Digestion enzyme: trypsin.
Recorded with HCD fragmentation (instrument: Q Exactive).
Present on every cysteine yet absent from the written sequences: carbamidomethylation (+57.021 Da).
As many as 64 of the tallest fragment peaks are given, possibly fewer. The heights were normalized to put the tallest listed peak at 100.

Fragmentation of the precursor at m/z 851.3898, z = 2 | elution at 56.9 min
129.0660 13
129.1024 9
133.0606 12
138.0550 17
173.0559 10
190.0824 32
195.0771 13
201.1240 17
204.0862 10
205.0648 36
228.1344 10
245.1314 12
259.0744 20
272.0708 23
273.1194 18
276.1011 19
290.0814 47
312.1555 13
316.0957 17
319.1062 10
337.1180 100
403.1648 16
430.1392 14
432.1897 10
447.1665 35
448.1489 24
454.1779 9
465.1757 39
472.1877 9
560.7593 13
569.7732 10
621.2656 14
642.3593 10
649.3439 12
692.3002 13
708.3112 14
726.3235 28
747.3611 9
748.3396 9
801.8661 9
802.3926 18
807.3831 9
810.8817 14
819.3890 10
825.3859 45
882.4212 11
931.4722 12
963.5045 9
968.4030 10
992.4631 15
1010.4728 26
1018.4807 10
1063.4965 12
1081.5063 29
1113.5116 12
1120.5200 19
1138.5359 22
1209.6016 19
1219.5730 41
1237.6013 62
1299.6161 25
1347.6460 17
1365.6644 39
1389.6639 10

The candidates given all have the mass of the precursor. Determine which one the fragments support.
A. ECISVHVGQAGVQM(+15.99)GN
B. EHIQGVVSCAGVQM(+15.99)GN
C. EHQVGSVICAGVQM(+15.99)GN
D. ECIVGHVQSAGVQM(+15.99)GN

A fits best.

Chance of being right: 99%
Peak labels: int AG (129.0660) | y1 (133.0606) | y2-NH3 (173.0559) | y2 (190.0824) | int IS (201.1240) | int M(+15.99)G (205.0648) | int VQ (228.1344) | b2-H2O (272.0708) | y3-CH4SO (273.1194) | int QM(+15.99) (276.1011) | b2 (290.0814) | y3-H2O (319.1062) | y3 (337.1180) | b3 (403.1648) | int GVQM(+15.99) (432.1897) | y4-H2O (447.1665) | y4-NH3 (448.1489) | y4 (465.1757) | b4-H2O (472.1877) | b11-H2O 2+ (560.7593) | b11 2+ (569.7732) | y6 (621.2656) | y7 (692.3002) | b6-H2O (708.3112) | b6 (726.3235) | b14-NH3 2+ (748.3396) | b7-H2O (807.3831) | p-CH4SO 2+ (819.3890) | b7 (825.3859) | b8 (882.4212) | b9-H2O (992.4631) | b9 (1010.4728) | b10-H2O (1063.4965) | b10 (1081.5063) | y11 (1113.5116) | b11-H2O (1120.5200) | b11 (1138.5359) | a12 (1209.6016) | b12 (1237.6013) | y13 (1299.6161) | b13-H2O (1347.6460) | b13 (1365.6644)